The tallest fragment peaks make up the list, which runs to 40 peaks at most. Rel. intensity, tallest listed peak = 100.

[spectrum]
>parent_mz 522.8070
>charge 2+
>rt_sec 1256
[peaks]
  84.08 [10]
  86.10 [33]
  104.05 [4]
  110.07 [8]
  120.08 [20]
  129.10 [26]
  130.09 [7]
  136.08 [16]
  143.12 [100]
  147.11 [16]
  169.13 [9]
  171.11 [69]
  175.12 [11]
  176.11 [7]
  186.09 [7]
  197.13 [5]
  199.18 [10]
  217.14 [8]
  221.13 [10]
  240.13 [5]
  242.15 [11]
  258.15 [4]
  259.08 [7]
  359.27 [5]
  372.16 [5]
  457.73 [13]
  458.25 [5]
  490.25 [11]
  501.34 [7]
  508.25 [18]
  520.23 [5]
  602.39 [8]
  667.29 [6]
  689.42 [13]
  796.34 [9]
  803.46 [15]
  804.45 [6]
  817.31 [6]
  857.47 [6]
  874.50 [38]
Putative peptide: AVANSTAALVK
Estimated confidence: firm
Calculated mass: 1043.5975 Da
Matched intensity: 64%
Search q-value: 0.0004
Protein: Talin-2 (PSYICH_LOCUS14856, A0A9P0D632)
Location: 1546-1556
Observed mass: 1043.599 Da
Order taken from the database: A1-V2, L9-V10
Peak identities:
immonium K-NH3 84.08
immonium L/I 86.10
y1-H2O 129.10
y1-NH3 130.09
a2 143.12
y1 147.11
b2 171.11
AN internal 186.09
b3 242.15
y3 359.27
y5 501.34
y6 602.39
y7 689.42
y8 803.46
y9-NH3 857.47
y9 874.50

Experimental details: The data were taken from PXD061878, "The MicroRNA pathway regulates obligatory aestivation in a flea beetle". The sample comes from Psylliodes chrysocephalus. Digestion enzyme: trypsin. Fragmentation: HCD; instrument: Q Exactive.